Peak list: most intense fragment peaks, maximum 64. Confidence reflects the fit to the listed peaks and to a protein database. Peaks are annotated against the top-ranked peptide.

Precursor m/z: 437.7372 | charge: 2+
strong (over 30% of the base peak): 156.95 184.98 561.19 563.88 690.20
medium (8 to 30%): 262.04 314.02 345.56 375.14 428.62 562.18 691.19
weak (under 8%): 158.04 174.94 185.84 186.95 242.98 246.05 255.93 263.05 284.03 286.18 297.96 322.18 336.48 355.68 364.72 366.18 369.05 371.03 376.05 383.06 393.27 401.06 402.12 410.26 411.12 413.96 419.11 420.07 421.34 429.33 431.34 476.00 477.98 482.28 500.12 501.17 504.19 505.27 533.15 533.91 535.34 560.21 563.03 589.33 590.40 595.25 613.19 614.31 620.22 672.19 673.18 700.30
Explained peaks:
m/z 156.95: a2 or y1-H2O
m/z 174.94: y1
m/z 184.98: b2
m/z 262.04: y2
m/z 314.02: b3
m/z 345.56: y6²⁺
m/z 371.03: b4
m/z 375.14: y3
m/z 376.05: y3+i
m/z 402.12: y7²⁺
m/z 428.62: precursor-H2O²⁺
m/z 500.12: b5
m/z 501.17: b5+i
m/z 504.19: y4
m/z 505.27: y4+i
m/z 561.19: y5
m/z 562.18: y5+i
m/z 613.19: b6
m/z 614.31: b6+i
m/z 690.20: y6
m/z 691.19: y6+i
Best hit: ALEGELSR, probability 99%
Modifications: none
Elemental formula: C36H63N11O14
Intensity explained: 74%
Bond coverage: 7 of 7
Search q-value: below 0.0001
Source protein: Flagellar M-ring protein (fliF, P25798)
Residues: 132-139
Organism: Escherichia coli
Observed mass: 873.460 Da
Stretches of unproven order: none

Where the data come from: Source species: Escherichia coli. Sample conditions: material: cells. Digested with trypsin. Which instrument and fragmentation? LTQ Orbitrap Elite and CID. Fragment m/z values are accurate only to about 0.5.